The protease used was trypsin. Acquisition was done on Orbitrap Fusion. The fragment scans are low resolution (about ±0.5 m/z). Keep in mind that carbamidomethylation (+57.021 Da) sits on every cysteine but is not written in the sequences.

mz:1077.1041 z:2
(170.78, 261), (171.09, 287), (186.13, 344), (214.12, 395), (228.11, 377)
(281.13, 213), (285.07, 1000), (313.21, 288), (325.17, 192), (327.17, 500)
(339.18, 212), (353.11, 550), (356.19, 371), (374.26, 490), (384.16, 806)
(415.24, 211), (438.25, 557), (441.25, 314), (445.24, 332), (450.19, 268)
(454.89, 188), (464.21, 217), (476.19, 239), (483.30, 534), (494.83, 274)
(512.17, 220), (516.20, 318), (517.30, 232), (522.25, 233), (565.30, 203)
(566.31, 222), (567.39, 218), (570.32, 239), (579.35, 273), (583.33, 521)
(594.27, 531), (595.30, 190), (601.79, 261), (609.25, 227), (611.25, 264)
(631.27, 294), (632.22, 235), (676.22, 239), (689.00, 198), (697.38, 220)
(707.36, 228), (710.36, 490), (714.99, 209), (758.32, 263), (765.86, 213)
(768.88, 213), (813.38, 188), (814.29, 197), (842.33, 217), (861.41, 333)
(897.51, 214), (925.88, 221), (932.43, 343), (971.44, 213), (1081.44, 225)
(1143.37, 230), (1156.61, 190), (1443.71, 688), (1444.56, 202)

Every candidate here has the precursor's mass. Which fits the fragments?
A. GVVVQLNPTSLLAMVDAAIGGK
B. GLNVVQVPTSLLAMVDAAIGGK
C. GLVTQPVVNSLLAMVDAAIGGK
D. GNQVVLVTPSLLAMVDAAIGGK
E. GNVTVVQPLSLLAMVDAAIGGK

Option: B; peptide: GLNVVQVPTSLLAMVDAAIGGK. The b and y ion matches total 10 for A, 14 for B, 8 for C, 10 for D and 9 for E.

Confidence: very high
What each peak is:
m/z 171.09: b(2)
m/z 186.13: y(2)-18
m/z 285.07: b(3)
m/z 356.19: y(4)-18 or a(4)
m/z 374.26: y(4)
m/z 384.16: b(4)
m/z 445.24: y(5)
m/z 483.30: b(5)
m/z 516.20: y(6)
m/z 583.33: a(6)
m/z 594.27: b(6)-17
m/z 595.30: b(6)-17 13C
m/z 611.25: b(6)
m/z 631.27: y(7)
m/z 710.36: b(7)
m/z 861.41: y(9)
m/z 932.43: y(10)
m/z 1443.71: y(15)
m/z 1444.56: y(15) 13C